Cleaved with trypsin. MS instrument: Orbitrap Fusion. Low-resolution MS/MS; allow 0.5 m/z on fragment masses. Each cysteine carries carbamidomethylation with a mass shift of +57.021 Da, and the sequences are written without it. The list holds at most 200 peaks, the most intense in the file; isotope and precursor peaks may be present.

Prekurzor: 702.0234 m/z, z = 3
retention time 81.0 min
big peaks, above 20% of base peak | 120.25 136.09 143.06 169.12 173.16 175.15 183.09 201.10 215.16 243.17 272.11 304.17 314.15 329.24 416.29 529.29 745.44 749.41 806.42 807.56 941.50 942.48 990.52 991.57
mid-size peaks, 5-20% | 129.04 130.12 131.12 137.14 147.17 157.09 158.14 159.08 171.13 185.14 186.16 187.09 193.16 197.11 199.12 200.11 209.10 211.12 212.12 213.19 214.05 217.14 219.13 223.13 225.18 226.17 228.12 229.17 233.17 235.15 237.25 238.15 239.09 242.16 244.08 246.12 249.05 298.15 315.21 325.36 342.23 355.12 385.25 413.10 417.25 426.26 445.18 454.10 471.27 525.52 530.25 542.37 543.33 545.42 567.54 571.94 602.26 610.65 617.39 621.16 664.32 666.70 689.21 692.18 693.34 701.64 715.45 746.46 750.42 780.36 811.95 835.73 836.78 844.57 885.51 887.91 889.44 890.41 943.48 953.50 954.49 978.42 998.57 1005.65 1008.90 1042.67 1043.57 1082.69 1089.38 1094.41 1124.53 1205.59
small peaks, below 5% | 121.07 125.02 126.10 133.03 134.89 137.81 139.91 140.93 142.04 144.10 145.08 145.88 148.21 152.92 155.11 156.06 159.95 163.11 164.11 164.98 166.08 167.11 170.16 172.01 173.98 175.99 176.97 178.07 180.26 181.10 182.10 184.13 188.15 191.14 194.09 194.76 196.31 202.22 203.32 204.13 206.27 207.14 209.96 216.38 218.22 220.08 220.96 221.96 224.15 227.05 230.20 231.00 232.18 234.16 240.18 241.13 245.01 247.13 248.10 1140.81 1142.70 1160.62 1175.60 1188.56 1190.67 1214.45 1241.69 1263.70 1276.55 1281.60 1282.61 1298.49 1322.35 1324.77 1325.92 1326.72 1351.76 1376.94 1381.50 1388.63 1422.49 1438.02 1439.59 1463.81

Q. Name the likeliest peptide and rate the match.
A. AAEVTALGDAYTPVGAVVDER [99%]

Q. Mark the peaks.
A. [(175.15, "y1"), (304.17, "y2"), (617.39, "y5"), (745.44, "y7"), (844.57, "y8"), (941.50, "y9"), (471.27, "y9 2+"), (1042.67, "y10"), (1205.59, "y11"), (143.06, "b2"), (272.11, "b3"), (543.33, "b6"), (157.09, "y1-H2O"), (136.09, "Imm-Y"), (746.46, "y7 isotope"), (942.48, "y9 isotope"), (1043.57, "y10 isotope")]

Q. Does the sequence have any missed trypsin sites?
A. Zero missed sites.

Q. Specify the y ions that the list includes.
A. y1, y2, y5, y7, y8, y9, y10 and y11.

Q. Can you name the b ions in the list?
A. b2, b3 and b6.

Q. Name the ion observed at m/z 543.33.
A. That peak, m/z 543.33, is b6: the first 6 residues (AAEVTA), charge 1+.